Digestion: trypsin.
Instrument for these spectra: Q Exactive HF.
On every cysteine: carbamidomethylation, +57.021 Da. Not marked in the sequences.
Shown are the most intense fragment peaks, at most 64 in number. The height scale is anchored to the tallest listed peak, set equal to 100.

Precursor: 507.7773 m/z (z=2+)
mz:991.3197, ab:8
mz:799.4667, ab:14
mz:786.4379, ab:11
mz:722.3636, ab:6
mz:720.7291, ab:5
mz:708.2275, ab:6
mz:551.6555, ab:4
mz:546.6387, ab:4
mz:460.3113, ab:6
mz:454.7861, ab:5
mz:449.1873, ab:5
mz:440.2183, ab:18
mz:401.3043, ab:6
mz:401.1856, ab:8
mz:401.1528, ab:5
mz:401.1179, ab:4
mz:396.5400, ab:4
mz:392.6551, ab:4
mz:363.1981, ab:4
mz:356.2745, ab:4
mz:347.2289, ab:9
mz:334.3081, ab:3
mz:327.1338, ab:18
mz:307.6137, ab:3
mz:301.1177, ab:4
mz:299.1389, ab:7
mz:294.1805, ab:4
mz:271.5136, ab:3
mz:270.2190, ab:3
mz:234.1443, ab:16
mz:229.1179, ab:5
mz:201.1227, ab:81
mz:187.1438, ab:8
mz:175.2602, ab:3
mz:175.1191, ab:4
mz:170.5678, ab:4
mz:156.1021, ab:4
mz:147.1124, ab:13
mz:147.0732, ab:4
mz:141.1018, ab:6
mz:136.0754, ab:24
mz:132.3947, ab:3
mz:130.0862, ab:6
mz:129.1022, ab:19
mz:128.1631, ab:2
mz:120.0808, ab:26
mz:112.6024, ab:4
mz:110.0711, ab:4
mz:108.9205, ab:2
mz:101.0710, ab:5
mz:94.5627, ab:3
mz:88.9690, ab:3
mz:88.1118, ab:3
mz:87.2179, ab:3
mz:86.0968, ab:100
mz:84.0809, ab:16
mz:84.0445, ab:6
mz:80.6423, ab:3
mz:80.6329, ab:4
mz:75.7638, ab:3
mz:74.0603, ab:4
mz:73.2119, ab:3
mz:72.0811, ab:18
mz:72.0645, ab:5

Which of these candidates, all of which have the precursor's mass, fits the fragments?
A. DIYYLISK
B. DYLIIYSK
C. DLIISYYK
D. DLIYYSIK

It is A, DIYYLISK. Matched b and y fragment ions: 6 for A, 2 for B, 3 for C and 4 for D.

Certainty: 99%
Peak identities: y1 (147.11), y2 (234.14), y3 (347.23), y4 (460.31), y6 (786.44), b2 (229.12), y1-H2O (129.10), y1-NH3 (130.09), a2 (201.12), int YY-CO (299.14), int YY (327.13), int IYY (440.22), Imm-K-NH3 (84.08), Imm-L/I (86.10), Imm-Y (136.08)